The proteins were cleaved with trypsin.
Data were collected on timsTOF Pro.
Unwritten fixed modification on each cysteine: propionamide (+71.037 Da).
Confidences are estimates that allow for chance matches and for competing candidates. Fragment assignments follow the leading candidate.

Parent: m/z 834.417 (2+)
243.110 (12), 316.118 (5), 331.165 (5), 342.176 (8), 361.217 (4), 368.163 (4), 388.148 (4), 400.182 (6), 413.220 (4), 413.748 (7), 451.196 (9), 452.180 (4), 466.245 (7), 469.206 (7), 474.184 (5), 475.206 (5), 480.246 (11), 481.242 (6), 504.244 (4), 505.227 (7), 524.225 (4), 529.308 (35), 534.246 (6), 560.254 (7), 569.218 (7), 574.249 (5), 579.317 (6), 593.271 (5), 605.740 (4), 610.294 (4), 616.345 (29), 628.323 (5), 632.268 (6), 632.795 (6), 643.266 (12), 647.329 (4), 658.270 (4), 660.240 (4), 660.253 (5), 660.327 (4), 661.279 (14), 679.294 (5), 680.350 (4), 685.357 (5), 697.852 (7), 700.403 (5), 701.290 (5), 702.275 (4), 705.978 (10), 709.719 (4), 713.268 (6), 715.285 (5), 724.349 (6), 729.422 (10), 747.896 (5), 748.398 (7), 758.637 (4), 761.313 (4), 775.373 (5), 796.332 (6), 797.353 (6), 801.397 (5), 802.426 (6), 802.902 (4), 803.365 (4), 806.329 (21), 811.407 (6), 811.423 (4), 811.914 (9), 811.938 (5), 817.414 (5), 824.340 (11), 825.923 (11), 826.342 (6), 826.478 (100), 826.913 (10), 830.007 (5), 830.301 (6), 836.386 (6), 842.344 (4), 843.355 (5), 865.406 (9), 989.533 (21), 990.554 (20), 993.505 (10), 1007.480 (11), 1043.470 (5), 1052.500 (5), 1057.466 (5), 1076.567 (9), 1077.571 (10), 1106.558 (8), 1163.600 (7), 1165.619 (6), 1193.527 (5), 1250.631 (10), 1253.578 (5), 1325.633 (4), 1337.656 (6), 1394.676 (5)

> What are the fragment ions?
361.22 y3 +VSR
529.31 y5 +PA
616.35 y6 +S
729.42 y7 +I
826.48 y8 +P
413.75 y8^2+
989.53 y9 +Y
1076.57 y10 +S
1163.60 y11 +S
1250.63 y12 +S
1337.66 y13 +S
1394.68 y14 +G
697.85 y14^2+
331.17 b4
505.23 b6 +SS
679.29 b8 +SS
842.34 b9 +Y
1052.50 b11 +PI
660.33 y13-H2O^2+
400.18 b5-H2O
574.25 b7-H2O
661.28 b8-H2O
824.34 b9-H2O
1077.57 y10 isotope

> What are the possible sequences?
{"SSVGSSSSYPISPAVSR": "high"}

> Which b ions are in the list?
b4, b6, b8, b9 and b11.